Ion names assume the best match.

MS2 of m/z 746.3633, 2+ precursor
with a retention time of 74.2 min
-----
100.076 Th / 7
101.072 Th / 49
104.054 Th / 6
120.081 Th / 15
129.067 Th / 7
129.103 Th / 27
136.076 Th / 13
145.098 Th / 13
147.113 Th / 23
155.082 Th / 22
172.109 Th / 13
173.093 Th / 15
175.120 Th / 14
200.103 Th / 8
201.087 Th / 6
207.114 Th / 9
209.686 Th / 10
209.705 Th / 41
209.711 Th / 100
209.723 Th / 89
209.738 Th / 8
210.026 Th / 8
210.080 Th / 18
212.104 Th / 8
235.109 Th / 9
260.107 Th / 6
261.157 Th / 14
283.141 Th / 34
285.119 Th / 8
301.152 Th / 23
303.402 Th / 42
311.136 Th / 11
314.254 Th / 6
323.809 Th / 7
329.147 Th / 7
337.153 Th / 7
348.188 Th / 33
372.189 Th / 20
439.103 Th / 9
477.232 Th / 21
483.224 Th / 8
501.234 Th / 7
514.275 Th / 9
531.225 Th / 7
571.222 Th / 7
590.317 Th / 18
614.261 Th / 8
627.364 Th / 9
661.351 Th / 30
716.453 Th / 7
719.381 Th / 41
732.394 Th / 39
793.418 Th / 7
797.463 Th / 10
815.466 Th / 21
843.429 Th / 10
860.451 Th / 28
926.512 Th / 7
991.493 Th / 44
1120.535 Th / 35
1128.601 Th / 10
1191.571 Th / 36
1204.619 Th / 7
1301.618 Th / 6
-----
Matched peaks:
147.113: y1 +K
261.157: y2 +N
348.188: y3 +S
477.232: y4 +E
590.317: y5 +L
661.351: y6 +A
732.394: y7 +A
860.451: y8 +Q
991.493: y9 +M
1120.535: y10 +E
1191.571: y11 +A
173.093: b2 +AT
301.152: b3 +Q
372.189: b4 +A
501.234: b5 +E
129.103: y1-H2O
843.429: y8-NH3
1301.618: y12-H2O
155.082: b2-H2O
283.141: b3-H2O
483.224: b5-H2O
614.261: b6-H2O
145.098: a2
172.109: int QA-CO
200.103: int QA
201.087: int AE
260.107: int MQ
311.136: int QAE-H2O
329.147: int QAE
101.072: immonium Q
104.054: immonium M
First choice: ATQAEMQAALESNK, 0.99
Chemical formula: C60H102N18O24S
Monoisotopic mass: 1490.7035 Da
Share of listed intensity explained: 52%
Bond coverage: 12 of 13
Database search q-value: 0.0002
Stretches of unproven order: A1-T2

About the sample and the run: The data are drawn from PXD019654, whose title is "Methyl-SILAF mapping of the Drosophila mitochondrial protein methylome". Organism(s): Drosophila melanogaster. Protease for the digest: trypsin. Fragmentation used: HCD.